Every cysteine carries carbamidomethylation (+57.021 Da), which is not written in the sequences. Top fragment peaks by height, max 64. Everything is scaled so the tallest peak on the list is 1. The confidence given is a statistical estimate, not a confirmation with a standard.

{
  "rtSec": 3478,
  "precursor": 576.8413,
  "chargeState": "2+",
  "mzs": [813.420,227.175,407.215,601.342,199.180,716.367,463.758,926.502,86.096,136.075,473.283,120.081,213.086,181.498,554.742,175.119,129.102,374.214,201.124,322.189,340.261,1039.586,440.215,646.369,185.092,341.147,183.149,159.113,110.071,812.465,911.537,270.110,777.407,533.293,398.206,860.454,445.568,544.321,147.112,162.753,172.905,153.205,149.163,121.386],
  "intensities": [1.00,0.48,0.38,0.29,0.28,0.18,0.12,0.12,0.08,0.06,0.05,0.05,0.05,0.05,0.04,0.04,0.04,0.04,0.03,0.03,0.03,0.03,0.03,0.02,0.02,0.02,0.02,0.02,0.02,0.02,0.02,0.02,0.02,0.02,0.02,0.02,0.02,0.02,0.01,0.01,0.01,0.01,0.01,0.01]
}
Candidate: LLLPDGAVAQR (0.99)
PTMs: none
Chemical formula: C51H89N15O15
Monoisotopic mass: 1151.6663 Da
Mass error: +1.6 ppm
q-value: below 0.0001
Organism: Toxoplasma gondii
Precursor neutral mass: 1151.668 Da
Fragment annotation: y1 (175.119), y3 (374.214), y4 (473.283), y5 (544.321), y6 (601.342), y7 (716.367), y8 (813.420), y8²⁺ (407.215), y9 (926.502), y9²⁺ (463.758), y10 (1039.586), b2 (227.175), b3 (340.261), y8-H2O²⁺ (398.206), a2 (199.180), internal-PD-CO (185.092), internal-PD (213.086), internal-PDG (270.110), internal-PDGA (341.147), internal-PDGAV (440.215), imm. L/I (86.096)

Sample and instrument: Species of origin: Toxoplasma gondii ME49. Recorded for this sample: strain: ME49; extract: in-gel tryptic digest. Digestion protease: trypsin. Run on Orbitrap Eclipse.